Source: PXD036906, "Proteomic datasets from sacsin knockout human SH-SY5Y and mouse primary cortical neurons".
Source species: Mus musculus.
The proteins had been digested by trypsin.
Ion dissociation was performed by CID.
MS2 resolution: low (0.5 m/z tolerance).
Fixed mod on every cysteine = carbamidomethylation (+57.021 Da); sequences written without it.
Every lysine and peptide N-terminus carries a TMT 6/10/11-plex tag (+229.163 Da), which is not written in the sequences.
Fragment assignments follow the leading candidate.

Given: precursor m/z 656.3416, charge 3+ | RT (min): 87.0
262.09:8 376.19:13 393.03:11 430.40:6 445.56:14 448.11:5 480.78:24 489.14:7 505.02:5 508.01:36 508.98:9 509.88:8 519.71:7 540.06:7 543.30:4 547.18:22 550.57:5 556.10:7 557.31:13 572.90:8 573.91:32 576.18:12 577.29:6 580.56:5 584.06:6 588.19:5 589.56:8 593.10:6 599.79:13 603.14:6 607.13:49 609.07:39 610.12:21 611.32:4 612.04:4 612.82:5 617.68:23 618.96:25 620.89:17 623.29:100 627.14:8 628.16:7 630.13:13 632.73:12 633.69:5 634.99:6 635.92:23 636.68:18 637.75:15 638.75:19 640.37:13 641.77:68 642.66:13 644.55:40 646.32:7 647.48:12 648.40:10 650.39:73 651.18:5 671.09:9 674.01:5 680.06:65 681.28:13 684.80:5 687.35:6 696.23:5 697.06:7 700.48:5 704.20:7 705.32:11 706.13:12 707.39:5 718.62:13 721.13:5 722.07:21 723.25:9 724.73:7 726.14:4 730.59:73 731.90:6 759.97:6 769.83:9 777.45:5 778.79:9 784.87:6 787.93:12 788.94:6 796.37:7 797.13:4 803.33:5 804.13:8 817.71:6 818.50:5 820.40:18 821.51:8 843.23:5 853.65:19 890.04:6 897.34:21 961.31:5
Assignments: y2 at 262.09, y3 at 393.03, y4 at 508.01, y4 M+1 at 508.98, b3 at 543.30, b9++ at 573.91, y5 at 609.07, y5 M+1 at 610.12, b10++ at 623.29, prec-H2O+++ at 650.39, b11++ at 680.06, y6 at 722.07, y6 M+1 at 723.25, b12++ at 730.59, b13++ at 787.93, b14++ at 853.65
Candidate: LAEQFAAGEVLTDMSR
Match probability: 99%
Competing matches: none
Elemental formula: C82[13C]4H140N21[15N]O28S
Theoretical neutral mass: 1966.0033 Da
Error: -0.2 ppm
Organism: Mus musculus
Measured neutral mass: 1966.003 Da
Order taken from the database: L1-E3, Q4-E9, S15-R16